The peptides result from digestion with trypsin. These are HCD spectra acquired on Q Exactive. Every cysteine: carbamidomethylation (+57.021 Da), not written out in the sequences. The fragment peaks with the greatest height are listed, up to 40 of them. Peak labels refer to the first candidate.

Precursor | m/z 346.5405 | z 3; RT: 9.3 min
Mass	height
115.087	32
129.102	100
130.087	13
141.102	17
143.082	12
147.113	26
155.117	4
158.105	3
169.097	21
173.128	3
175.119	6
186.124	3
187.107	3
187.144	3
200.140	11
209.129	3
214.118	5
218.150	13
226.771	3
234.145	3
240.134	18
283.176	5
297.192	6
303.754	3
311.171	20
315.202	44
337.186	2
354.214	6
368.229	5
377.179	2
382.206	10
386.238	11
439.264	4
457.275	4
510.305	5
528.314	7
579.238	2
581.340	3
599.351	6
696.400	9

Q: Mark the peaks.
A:
147.113	y1+
218.150	y2+
315.202	y3+
158.105	y3++
386.238	y4+
457.275	y5+
528.314	y6+
599.351	y7+
696.400	y8+
143.082	b2+
214.118	b3+
439.264	b5+
510.305	b6+
581.340	b7+
129.102	y1-H2O+
130.087	y1-NH3+
200.140	y2-H2O+
297.192	y3-H2O+
368.229	y4-H2O+
115.087	a2+
186.124	a3+
141.102	internal PA-CO
169.097	internal PA
240.134	internal PAA
311.171	internal PAAA
382.206	internal PAAAA

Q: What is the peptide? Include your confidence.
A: AAAKPAAAAPAK (confidence 0.99)

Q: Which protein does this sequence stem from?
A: dihydrolipoyllysine-residue acetyltransferase (Dlat, Q9VM14), residues 263 to 274.

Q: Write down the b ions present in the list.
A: b2, b3, b5, b6 and b7.

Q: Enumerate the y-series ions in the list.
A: y1, y2, y3, y4, y5, y6, y7 and y8.